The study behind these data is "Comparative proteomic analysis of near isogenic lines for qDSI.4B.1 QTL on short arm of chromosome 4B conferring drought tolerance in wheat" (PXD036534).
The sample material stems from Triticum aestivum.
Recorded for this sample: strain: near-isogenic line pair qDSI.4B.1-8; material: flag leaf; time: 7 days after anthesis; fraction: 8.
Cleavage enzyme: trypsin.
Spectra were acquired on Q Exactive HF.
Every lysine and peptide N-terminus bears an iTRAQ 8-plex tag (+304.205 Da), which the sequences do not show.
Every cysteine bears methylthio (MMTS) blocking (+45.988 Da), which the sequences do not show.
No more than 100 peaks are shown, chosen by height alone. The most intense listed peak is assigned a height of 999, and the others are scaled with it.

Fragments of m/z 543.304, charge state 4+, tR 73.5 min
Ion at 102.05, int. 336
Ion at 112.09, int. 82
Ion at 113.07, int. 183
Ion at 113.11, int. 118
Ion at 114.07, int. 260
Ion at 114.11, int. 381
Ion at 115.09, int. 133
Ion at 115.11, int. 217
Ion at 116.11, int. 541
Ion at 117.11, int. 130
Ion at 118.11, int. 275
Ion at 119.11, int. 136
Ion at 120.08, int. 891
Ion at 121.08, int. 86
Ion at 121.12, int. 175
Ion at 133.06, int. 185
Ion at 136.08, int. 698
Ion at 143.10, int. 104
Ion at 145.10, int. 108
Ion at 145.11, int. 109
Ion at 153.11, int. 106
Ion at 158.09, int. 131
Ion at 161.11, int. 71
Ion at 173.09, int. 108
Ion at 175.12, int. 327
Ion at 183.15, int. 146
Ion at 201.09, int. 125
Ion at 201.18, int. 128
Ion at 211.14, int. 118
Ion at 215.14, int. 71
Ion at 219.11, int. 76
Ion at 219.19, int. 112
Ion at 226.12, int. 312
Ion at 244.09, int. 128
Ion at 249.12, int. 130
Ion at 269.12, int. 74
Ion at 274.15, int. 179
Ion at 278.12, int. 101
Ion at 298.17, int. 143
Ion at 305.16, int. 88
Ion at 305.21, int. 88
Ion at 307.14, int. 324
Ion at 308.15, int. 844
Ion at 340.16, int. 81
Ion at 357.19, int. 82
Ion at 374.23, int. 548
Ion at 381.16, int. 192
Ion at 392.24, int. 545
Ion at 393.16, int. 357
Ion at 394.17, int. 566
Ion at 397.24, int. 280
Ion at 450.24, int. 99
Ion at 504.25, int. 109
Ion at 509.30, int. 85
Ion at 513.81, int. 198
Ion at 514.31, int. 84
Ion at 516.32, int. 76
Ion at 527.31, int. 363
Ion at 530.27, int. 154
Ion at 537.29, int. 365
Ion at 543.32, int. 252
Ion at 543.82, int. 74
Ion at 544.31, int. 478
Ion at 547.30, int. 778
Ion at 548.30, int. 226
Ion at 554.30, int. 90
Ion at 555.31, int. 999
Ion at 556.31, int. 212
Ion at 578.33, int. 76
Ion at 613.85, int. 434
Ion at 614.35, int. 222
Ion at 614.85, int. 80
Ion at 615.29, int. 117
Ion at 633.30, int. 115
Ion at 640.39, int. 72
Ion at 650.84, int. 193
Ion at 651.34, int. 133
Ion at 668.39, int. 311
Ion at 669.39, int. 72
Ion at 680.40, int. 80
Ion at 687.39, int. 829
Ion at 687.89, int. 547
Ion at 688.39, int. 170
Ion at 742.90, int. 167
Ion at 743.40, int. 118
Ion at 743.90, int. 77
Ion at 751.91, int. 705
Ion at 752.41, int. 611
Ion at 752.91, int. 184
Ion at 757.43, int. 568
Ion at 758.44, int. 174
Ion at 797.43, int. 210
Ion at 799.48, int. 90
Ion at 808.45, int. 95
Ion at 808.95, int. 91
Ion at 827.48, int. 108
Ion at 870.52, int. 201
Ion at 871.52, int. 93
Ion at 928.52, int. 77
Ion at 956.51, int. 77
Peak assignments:
175.12  y1 +R
450.24  y3 +QF
547.30  y4 +P
274.15  y4(2+)
757.43  y6 +PL
870.52  y7 +L
513.81  y8(2+) +R
578.33  y9(2+) +E
613.85  y10(2+) +A
687.39  y11(2+) +F
751.91  y12(2+) +E
808.45  y13(2+) +I
392.24  b1 +S
555.31  b2 +Y
668.39  b3 +I
797.43  b4 +E
650.84  b8(2+)
158.09  y1-NH3
305.16  y2-NH3
530.27  y4-NH3
742.90  y12-H2O(2+)
537.29  b2-H2O
527.31  a2
640.39  a3
173.09  AE-CO internal
183.15  LP-CO internal
201.09  AE internal
211.14  LP internal
219.11  FA internal
226.12  PQ internal
357.19  AER internal
504.25  FAER internal
102.05  Imm-E
112.09  Imm-R-NH3
136.08  Imm-Y
113.11  reporter
114.11  reporter
115.11  reporter
116.11  reporter
117.11  reporter
118.11  reporter
119.11  reporter
121.12  reporter
514.31  y8(2+) 13C
548.30  y4 13C
556.31  b2 13C
614.35  y10(2+) 13C
614.85  y10(2+) 13C2
651.34  b8(2+) 13C
669.39  b3 13C
687.89  y11(2+) 13C
688.39  y11(2+) 13C2
743.40  y12-H2O(2+) 13C
743.90  y12-H2O(2+) 13C2
752.41  y12(2+) 13C
752.91  y12(2+) 13C2
758.44  y6 13C
808.95  y13(2+) 13C
871.52  y7 13C
Peptide: SYIEFAERLPLPQFR, high
Modified residues: only the fixed ones | Formula: C95[13C]7H156N25[15N]O26 | Calculated monoisotopic mass: 2169.1889 Da | Stretches of unproven order: P10-L11, Q13-F14